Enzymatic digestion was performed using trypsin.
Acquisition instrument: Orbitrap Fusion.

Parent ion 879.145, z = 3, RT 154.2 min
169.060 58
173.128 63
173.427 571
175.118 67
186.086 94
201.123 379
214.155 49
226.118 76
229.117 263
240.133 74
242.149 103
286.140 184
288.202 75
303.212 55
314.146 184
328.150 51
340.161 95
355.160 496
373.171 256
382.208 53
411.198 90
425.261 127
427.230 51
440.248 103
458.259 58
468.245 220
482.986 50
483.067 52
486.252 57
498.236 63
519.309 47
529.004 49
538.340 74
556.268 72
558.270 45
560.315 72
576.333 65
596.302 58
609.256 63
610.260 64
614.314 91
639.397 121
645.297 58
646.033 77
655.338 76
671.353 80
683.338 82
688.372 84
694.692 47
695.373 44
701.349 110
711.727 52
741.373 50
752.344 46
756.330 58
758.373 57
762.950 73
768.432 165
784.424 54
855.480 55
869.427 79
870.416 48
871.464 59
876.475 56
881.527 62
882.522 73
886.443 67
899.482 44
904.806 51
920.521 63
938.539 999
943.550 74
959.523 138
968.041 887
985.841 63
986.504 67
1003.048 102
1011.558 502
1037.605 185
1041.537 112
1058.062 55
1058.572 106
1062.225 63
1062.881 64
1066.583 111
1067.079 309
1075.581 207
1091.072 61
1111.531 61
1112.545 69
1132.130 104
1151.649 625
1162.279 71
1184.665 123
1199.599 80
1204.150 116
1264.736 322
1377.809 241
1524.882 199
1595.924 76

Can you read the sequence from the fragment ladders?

The 3+ precursor ion, m/z 879.145, has neutral mass 2634.413 Da.

From a start of water plus a proton (19.018), the y ions read from the C-terminal end:
y1 175.118: +156.100 = R
y2 288.202: +113.084 = L/I
y3 425.261: +137.059 = H
y4 538.340: +113.079 = L/I
y5 639.397: +101.057 = T
y6 768.432: +129.035 = E
y7 881.527: +113.095 = L/I
y8 938.539: +57.012 = G
y9 1037.605: +99.066 = V
y10 1151.649: +114.044 = N
y11 1264.736: +113.087 = L/I
y12 1377.809: +113.073 = L/I
y13 1524.882: +147.073 = F
y14 1595.924: +71.042 = A
Remainder from the last y ion to MH+: 1039.50 = a gap (residues unknown)

Reading the b ions from the N-terminus, with a proton (1.007) as the start:
b2 229.117: +228.110 = a gap (could be D + L/I, or E + V, or M + P, in either order)
b3 286.140: +57.023 = G
b4 373.171: +87.031 = S
b5 486.252: +113.081 = L/I
b6 614.314: +128.062 = Q
b7 701.349: +87.035 = S
b(n) 1111.531: +410.182 = a gap (residues unknown)

Given the precursor mass, the b ion at 701.349 and the y ion at 1595.924 break bonds that are 339.15 apart: a gap (residues unknown)

What the steps support is <228.110>GSLQS<339.15>AFLLNVGLETLHLR; they leave the rest open. Any L could be I.

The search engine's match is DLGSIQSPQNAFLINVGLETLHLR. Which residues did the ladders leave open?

228.110 = DL (calculated 228.111)
339.15 = PQN (calculated 339.154)
Total: 2634.413 Da calculated, 2634.413 Da from the precursor.

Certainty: near certain, 99%
Identified fragments: 938.539 y_8, 968.041 y_17++, 1151.649 y_10, 1011.558 y_18++, 355.160 b_4-H2O, 201.123 a_2, 1264.736 y_11, 1067.079 y_19-NH3++, 229.117 b_2, 373.171 b_4, 1377.809 y_12, 468.245 b_5-H2O, 1075.581 y_19++, 1524.882 y_13, 1037.605 y_9, 286.140 b_3, 314.146 int(QNA), 768.432 y_6, 959.523 y_17-NH3++, 425.261 y_3, 639.397 y_5, 1204.150 y_22++, 1066.583 y_19-H2O++, 701.349 b_7, 1132.130 y_20++, 242.149 int(IQ), 1003.048 y_18-NH3++, 340.161 int(PQN), 186.086 int(NA), 614.314 b_6, 411.198 int(PQNA), 683.338 b_7-H2O, 671.353 int(PQNAFL), 226.118 int(PQ), 1595.924 y_14, 288.202 y_2, 538.340 y_4, 762.950 y_13++, 1112.545 b_11 13C, 175.118 y_1, 576.333 y_10++, 920.521 y_8-H2O, 881.527 y_7, 1111.531 b_11, 458.259 a_5, 596.302 b_6-H2O, 486.252 b_5, 855.480 y_15++, 214.155 int(IQ-CO), 519.309 y_9++, 558.270 int(PQNAF)